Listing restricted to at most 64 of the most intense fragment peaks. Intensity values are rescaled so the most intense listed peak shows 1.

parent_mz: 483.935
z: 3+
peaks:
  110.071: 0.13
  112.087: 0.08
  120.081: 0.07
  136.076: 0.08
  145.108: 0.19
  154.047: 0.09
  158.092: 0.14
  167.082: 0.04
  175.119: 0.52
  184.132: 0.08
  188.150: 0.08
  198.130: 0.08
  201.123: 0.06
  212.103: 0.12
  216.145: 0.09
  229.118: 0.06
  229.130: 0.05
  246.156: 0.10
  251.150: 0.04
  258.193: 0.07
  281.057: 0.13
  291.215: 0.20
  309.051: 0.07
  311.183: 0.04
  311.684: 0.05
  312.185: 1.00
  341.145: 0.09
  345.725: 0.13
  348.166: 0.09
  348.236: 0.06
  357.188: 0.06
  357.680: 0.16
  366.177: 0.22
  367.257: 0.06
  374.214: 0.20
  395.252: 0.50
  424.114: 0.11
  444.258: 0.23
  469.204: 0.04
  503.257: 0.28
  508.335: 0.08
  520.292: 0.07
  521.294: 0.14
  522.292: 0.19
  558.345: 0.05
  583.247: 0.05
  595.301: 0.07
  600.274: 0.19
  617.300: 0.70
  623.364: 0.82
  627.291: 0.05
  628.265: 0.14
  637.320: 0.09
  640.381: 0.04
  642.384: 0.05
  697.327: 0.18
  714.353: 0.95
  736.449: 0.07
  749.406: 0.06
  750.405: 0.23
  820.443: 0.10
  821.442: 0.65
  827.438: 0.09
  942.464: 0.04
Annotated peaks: 175.119 y(1) +R, 246.156 y(2) +A, 374.214 y(3) +Q, 503.257 y(4) +E, 617.300 y(5) +N, 714.353 y(6) +P, 357.680 y(6) 2+, 827.438 y(7) +L, 942.464 y(8) +D, 258.193 b(1) +(+144.10)-I, 395.252 b(2) +H, 198.130 b(2) 2+, 508.335 b(3) +I, 623.364 b(4) +D, 312.185 b(4) 2+, 736.449 b(5) +L, 158.092 y(1)-NH3, 229.130 y(2)-NH3, 357.188 y(3)-NH3, 600.274 y(5)-NH3, 697.327 y(6)-NH3, 367.257 a(2), 201.123 internal-ID-CO, 212.103 internal-PN, 229.118 internal-ID, 251.150 internal-HI, 341.145 internal-PNE, 366.177 internal-HID, 469.204 internal-PNEQ, 110.071 immonium H, 112.087 immonium R-NH3, 145.108 cleaved tag
Possible peptides:
1. (+144.10)-IHIDLPNEQAR [almost certain]
PTMs: an iTRAQ 4-plex tag on the N-terminus; Explained intensity: 67%; Bond coverage: 10 of 10; Protein: 26S proteasome regulatory subunit 10B (Psmc6, P62334); Organism: Mus musculus; Measured neutral mass: 1448.783 Da

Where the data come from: Sample: Mus musculus. Peptides were generated by digestion with trypsin. Instrument for these spectra: Q Exactive.